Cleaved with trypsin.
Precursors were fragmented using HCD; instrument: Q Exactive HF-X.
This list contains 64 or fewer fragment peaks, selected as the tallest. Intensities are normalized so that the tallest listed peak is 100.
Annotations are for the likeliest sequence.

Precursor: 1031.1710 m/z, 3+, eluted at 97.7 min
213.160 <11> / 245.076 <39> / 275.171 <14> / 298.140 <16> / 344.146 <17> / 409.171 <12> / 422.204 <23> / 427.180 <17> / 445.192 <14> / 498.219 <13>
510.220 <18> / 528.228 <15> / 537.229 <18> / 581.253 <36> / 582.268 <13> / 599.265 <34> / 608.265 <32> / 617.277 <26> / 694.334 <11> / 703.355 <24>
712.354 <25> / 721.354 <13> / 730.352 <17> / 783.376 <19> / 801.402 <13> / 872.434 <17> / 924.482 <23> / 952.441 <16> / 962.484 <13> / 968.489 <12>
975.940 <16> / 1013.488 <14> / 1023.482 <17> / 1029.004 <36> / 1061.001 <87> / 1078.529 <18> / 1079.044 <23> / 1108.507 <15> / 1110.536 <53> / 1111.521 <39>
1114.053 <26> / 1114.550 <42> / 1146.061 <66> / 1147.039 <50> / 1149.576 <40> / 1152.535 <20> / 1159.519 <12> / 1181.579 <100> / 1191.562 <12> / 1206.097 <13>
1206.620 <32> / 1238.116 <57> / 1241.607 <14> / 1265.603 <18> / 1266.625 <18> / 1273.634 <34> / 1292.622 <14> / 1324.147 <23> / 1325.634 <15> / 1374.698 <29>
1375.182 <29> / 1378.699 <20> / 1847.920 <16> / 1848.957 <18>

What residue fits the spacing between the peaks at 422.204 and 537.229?
Between the peaks lies a gap of 115.025, matching aspartate (D), for which the residue mass is 115.027.

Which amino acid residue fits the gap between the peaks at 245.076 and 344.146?
Observed difference: 99.070. Matching residue: valine (V). Residue mass: 99.068.

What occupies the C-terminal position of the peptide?
Lysine [K].

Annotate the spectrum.
| m/z | ion |
|---|---|
| 275.171 | y3 |
| 422.204 | y4 |
| 537.229 | y5 |
| 608.265 | y6 |
| 721.354 | y7 |
| 962.484 | y9 |
| 975.940 | y17^2 |
| 1061.001 | y19^2 |
| 1110.536 | y20^2 |
| 1146.061 | y21^2 |
| 1181.579 | y22^2 |
| 1238.116 | y23^2 |
| 1273.634 | y24^2 |
| 1324.147 | y25^2 |
| 1374.698 | y26^2 |
| 245.076 | b2 |
| 344.146 | b3 |
| 445.192 | b4 |
| 617.277 | b6 |
| 730.352 | b7 |
| 801.402 | b8 |
| 872.434 | b9 |
| 703.355 | y7-H2O |
| 1023.482 | y18-H2O^2 |
| 1029.004 | y19-CH4SO^2 |
| 1078.529 | y20-CH4SO^2 |
| 1114.053 | y21-CH4SO^2 |
| 1149.576 | y22-CH4SO^2 |
| 427.180 | b4-H2O |
| 528.228 | b5-H2O |
| 599.265 | b6-H2O |
| 712.354 | b7-H2O |
| 783.376 | b8-H2O |
| 1114.550 | y21-CH4SO^2 13C |

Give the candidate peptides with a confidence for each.
EDVTTALAAVGIEC[Carbamidomethyl]DEARLDQLIADM[Oxidation]AGK
Certainty: 99%

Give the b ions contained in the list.
b2, b3, b4, b6, b7, b8 and b9.

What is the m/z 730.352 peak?
What appears at m/z 730.352 is b7, namely the first 7 residues (EDVTTAL), charge 1+.